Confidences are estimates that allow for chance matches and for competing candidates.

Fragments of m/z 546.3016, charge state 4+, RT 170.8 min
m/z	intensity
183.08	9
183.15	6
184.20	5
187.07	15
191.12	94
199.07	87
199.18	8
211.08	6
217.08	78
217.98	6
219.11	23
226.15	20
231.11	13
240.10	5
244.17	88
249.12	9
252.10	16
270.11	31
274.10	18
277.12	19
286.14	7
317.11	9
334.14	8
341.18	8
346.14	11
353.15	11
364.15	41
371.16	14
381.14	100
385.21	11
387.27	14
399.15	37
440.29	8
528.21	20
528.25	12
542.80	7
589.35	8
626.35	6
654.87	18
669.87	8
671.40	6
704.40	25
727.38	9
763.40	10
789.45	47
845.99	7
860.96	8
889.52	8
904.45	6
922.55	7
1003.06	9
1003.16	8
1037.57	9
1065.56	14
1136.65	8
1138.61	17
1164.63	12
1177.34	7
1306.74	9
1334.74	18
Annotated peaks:
  244.17 y2
  440.29 y4
  589.35 y10^2
  654.87 y11^2
  704.40 y12^2
  789.45 y14^2
  845.99 y15^2
  889.52 y16^2
  219.11 b2
  226.15 y2-H2O
  191.12 a2
  274.10 int(ADS)
  334.14 int(FAD)
Ranked matches:
1. AFADSLGLVMHRPSLFPVPK	90%
Modifications: none | Elemental formula: C102H160N26O25S | Calculated monoisotopic mass: 2181.1769 Da | Bonds covered: 9 of 19 | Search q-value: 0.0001 | Precursor neutral mass: 2181.177 Da

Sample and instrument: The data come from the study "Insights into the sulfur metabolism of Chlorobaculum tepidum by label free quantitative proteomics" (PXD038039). Species of origin: Chlorobaculum tepidum TLS. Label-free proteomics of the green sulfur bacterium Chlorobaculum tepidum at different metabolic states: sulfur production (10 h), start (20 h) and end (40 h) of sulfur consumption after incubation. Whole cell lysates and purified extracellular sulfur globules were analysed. The digest was prepared with trypsin. Fragmentation was carried out by HCD.